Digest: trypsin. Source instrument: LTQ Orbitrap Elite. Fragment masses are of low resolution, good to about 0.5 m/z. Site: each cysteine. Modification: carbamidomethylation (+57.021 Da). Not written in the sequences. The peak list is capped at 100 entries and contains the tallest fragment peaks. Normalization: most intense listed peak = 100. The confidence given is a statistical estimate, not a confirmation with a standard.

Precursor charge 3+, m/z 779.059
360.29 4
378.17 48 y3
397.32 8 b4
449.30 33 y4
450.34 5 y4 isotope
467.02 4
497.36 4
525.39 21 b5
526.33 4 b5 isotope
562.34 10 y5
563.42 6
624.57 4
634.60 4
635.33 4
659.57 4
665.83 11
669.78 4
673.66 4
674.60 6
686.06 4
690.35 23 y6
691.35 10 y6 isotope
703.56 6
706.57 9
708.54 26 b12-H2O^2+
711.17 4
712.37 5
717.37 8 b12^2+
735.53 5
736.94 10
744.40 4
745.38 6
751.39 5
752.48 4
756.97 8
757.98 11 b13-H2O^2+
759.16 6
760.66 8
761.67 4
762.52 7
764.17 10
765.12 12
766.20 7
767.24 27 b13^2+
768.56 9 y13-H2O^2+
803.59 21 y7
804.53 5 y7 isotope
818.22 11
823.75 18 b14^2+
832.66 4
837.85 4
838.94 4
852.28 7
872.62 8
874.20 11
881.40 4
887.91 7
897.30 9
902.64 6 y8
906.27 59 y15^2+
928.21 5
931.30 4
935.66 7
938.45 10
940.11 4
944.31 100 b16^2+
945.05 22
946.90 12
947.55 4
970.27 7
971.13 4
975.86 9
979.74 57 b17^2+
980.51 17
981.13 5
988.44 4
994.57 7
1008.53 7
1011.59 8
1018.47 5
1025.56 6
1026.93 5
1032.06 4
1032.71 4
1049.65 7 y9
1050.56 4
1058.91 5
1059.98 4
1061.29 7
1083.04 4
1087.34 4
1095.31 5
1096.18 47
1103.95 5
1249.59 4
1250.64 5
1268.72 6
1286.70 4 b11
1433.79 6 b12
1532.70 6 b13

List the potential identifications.
VLAIQPCNCETFVLQLACAK
Match probability: 0.99
Competing matches: none

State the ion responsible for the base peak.
Peak m/z 944.31 -> b16^2+: the first 16 residues (VLAIQPCNCETFVLQL), charge 2+.

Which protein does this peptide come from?
AMP-dependent synthetase/ligase domain-containing protein (Tb06.4M18.120, Q584V5), residues 117 to 136.

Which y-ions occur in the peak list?
y3, y4, y5, y6, y7, y8, y9 and y15.

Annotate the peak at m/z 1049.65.
m/z 1049.65 corresponds to y9, i.e. the last 9 residues (FVLQLACAK), charge 1+.